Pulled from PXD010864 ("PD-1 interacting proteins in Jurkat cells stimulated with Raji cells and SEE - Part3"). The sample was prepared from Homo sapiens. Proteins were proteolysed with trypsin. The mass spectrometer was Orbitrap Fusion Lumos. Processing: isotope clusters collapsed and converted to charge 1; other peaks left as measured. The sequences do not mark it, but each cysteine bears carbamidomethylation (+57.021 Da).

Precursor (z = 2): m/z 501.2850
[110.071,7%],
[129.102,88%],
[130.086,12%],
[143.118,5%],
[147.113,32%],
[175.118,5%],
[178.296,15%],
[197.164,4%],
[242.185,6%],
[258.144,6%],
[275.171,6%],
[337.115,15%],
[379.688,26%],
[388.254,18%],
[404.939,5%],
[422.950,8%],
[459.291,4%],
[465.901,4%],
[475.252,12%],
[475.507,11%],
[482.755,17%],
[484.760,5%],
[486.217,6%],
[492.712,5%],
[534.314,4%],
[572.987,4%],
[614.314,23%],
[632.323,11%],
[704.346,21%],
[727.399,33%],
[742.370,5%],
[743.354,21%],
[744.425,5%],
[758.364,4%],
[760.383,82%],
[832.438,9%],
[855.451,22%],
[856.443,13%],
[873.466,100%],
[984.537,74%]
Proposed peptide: KLQEDLQK (confidence 99%)
Modifications: none | Precursor mass error: +0.1 ppm | Matched intensity: 64% | Backbone bonds with an ion: 6 of 7 | Source protein: Signal-induced proliferation-associated protein 1 (SIPA1, Q96FS4) | Residues: 987-994 | Species: Homo sapiens | Order not shown by the fragments: E4-D5
Explained peaks:
873.466: y7
129.102: y1-18
760.383: y6
727.399: b6
147.113: y1
614.314: b5
855.451: b7
743.354: y6-17
388.254: y3
856.443: y7-17
130.086: y1-17
632.323: y5
242.185: b2
258.144: y2-17
275.171: y2
486.217: int LQED
742.370: y6-18